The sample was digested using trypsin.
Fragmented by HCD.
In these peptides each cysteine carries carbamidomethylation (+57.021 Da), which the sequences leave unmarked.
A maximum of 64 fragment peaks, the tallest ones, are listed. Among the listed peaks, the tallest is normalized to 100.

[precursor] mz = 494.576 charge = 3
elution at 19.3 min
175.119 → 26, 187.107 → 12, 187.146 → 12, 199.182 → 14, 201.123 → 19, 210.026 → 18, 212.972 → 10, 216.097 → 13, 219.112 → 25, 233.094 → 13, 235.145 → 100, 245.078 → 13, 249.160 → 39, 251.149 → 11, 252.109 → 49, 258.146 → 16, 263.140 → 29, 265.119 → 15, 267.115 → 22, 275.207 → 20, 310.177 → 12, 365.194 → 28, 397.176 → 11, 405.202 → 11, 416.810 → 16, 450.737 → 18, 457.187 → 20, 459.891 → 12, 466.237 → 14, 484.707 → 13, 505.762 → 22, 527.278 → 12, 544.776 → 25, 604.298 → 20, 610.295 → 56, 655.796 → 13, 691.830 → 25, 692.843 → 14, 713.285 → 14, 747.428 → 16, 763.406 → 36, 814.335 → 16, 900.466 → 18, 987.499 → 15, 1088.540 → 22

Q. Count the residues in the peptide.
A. 12 residues long.

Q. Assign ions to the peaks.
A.
275.207,y2 +KK
763.406,y6
900.466,y7 +H
450.737,y7++
987.499,y8 +S
1088.540,y9 +T
544.776,y9++
610.295,y10++ +M
691.830,y11++ +Y
263.140,b2 +VY
235.145,a2
457.187,int(MTSH)

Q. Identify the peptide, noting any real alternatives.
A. VYMTSHMDELKK
Probability: 99%
Lower-ranked matches: none

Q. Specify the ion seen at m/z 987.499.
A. The peak at m/z 987.499 is y8: the last 8 residues (SHMDELKK), charge 1+.